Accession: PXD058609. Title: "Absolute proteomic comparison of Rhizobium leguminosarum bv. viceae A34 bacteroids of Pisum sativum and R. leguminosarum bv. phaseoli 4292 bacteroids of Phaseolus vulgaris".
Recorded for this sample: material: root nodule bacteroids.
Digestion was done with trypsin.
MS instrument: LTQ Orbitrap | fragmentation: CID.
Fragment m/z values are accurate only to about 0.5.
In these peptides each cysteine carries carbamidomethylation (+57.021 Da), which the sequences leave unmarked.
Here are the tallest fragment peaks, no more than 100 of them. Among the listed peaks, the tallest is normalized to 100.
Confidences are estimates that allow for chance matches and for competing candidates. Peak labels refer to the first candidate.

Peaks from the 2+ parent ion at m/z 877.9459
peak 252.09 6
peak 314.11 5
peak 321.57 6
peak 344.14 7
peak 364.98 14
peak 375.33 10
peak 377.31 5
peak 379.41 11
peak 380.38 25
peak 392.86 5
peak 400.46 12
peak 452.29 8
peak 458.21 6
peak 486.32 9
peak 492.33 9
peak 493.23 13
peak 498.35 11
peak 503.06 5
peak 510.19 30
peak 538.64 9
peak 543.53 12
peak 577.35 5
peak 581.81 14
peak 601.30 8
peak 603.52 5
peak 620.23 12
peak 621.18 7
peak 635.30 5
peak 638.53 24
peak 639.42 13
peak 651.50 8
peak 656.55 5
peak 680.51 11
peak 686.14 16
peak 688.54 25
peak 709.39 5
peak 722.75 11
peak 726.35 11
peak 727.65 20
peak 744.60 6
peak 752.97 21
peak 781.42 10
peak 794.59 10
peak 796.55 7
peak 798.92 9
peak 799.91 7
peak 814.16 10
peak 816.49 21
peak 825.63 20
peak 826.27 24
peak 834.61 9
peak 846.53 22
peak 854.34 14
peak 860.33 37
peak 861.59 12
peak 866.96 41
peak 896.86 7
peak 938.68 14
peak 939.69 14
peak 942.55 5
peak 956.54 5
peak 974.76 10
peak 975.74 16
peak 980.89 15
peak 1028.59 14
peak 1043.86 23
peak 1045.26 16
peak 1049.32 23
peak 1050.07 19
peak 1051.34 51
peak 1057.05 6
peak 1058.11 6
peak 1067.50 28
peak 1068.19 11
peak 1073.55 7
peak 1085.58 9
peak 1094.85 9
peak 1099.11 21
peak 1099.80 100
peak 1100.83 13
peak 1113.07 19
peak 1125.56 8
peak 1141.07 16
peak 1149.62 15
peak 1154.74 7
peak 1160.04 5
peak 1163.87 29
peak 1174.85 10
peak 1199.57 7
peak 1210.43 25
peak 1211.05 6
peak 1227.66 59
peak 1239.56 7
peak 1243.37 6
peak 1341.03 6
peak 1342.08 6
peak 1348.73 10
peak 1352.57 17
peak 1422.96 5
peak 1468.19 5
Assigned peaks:
* 344.14 = b5
* 375.33 = y3
* 486.32 = y4-H2O
* 510.19 = b7-H2O
* 601.30 = y5
* 656.55 = b8
* 688.54 = y6
* 798.92 = y15 2+
* 816.49 = y7
* 834.61 = y16 2+
* 939.69 = b10
* 1067.50 = b11
* 1099.80 = y9
* 1100.83 = y9 M+1
* 1154.74 = b12
* 1227.66 = y10
Peptide: SAGAGAIQPWQSPETVR
Confidence: 99%
PTMs: none
Formula: C76H119N23O25
Monoisotopic mass: 1753.8747 Da
Error: +1.4 ppm
Intensity explained: 25%
Bonds covered: 9 of 16
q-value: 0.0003
Measured neutral mass: 1753.877 Da
Order not shown by the fragments: G3-G5, A6-I7, P9-W10, P13-E14, T15-R17